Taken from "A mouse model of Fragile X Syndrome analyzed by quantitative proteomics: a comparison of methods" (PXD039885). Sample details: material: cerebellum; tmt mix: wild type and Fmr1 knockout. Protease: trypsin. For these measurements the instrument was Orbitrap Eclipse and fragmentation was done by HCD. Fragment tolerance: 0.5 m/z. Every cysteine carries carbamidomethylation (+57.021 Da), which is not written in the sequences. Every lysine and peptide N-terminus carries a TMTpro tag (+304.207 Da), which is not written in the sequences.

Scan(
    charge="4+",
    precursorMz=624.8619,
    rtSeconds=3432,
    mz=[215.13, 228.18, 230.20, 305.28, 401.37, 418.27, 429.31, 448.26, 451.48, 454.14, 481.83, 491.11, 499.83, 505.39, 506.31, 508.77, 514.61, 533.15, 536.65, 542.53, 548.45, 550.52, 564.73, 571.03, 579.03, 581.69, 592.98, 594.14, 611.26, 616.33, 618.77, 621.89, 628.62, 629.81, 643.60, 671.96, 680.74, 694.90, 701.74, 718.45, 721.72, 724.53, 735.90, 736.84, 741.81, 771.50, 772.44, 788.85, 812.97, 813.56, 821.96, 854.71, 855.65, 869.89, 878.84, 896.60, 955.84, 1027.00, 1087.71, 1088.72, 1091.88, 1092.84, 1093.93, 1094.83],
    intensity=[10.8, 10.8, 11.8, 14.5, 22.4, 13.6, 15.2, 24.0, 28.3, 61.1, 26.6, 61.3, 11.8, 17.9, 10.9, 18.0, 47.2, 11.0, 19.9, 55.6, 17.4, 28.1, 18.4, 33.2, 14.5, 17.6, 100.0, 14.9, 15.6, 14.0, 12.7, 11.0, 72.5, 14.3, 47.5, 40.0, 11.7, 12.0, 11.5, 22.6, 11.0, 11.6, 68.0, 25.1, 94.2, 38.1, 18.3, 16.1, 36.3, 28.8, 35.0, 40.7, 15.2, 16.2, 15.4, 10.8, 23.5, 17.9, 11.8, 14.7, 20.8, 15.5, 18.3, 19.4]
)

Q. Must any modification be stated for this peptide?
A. No, there is none to report.

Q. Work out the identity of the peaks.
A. 401.37 (y3 +LLR), 514.61 (y4 +L), 628.62 (y5 +N), 741.81 (y6 +L), 854.71 (y7 +L), 955.84 (y8 +T), 1027.00 (y9 +A), 643.60 (b9²⁺), 671.96 (b10²⁺ +G), 735.90 (b11²⁺ +Q), 491.11 (b11³⁺), 771.50 (b12²⁺ +A), 821.96 (b13²⁺ +T), 878.84 (b14²⁺ +L), 550.52 (a3 or b7²⁺), 629.81 (y5 isotope), 855.65 (y7 isotope)

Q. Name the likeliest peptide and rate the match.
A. TATLRHDADGQATLLNLLLR (99%)

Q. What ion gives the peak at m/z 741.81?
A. The m/z 741.81 peak is y6, meaning the last 6 residues (LNLLLR), charge 1+.

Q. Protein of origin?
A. 26S proteasome non-ATPase regulatory subunit 3 (Psmd3, P14685), residues 233 to 252.